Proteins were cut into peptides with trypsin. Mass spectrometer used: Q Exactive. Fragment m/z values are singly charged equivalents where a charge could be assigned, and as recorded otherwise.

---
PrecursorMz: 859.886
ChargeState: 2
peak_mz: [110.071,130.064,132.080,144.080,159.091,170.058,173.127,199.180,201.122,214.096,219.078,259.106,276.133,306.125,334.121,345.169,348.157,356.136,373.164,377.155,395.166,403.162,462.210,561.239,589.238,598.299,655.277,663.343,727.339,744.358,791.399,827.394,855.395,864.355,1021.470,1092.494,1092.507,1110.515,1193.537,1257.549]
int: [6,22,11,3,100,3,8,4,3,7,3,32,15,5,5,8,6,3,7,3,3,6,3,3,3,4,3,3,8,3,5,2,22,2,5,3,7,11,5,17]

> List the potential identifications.
SIM[+15.9949]IHEQPSAM[+15.9949]WWA
Confidence: 0.99
Also possible: nothing close

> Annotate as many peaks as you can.
imm(H) = 110.071; imm(W) = 159.091; a2 = 173.127; b2 = 201.122; int AM[+15.9949] = 219.078; y2 = 276.133; int M[+15.9949]W-CO = 306.125; int M[+15.9949]W = 334.121; int WW-CO = 345.169; b3 = 348.157; int WW = 373.164; int HEQ-H2O = 377.155; int HEQ = 395.166; int PSAM[+15.9949] = 403.162; y3 = 462.210; int PSAM[+15.9949]W = 589.238; b5 = 598.299; b6-CH4SO = 663.343; b6 = 727.339; b7-CH4SO = 791.399; b7 = 855.395; y7 = 864.355; b9-H2O = 1021.470; b10-H2O = 1092.507; b10 = 1110.515; b11 = 1257.549

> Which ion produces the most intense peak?
The ion imm(W) gives the peak at m/z 159.091; it corresponds to the immonium ion of tryptophan.